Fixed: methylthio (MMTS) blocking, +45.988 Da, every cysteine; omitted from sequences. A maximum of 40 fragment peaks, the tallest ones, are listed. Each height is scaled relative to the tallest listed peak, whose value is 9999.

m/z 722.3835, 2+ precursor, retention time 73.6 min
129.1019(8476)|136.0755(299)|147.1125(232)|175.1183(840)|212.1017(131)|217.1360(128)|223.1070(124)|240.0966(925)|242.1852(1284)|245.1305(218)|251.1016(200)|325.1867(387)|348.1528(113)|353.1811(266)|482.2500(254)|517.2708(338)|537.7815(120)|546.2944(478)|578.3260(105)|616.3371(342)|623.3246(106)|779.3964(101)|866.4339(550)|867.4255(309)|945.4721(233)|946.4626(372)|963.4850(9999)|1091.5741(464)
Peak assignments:
136.0755  imm(Y)
175.1183  y1
212.1017  a2
223.1070  int SY-28
240.0966  b2
242.1852  int IK
251.1016  int SY
325.1867  a3
348.1528  int PSY
353.1811  b3
482.2500  y8(2+)
517.2708  y4
537.7815  y9-17(2+)
546.2944  y9(2+)
578.3260  b5
616.3371  y5
779.3964  y6
866.4339  y7
945.4721  y8-18
946.4626  y8-17
963.4850  y8
1091.5741  y9
Likeliest peptide: [-17.0265]-QQIKPSYVNVER 99%
Elemental formula: C64H102N18O20
Theoretical neutral mass: 1442.7518 Da
Error: +0.5 ppm
Matched intensity: 65%
Bonds covered: 8 of 11
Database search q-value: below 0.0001
Protein match: Protein LSM12 (LSM12, P38828)
Taxon: Saccharomyces cerevisiae
Measured neutral mass: 1442.752 Da
Stretches of unproven order: Q1-Q2, N9-E11

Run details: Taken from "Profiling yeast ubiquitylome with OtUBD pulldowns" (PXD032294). This sample is of Saccharomyces cerevisiae origin. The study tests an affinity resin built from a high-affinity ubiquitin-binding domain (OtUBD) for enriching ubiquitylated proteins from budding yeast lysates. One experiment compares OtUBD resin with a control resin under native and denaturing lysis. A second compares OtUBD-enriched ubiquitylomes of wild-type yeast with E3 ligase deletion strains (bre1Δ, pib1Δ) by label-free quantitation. Sample conditions: material: whole cell lysate, affinity pulldown eluate; medium: YPD; time: mid-exponential phase. The sample was digested using trypsin. Instrument: Q Exactive.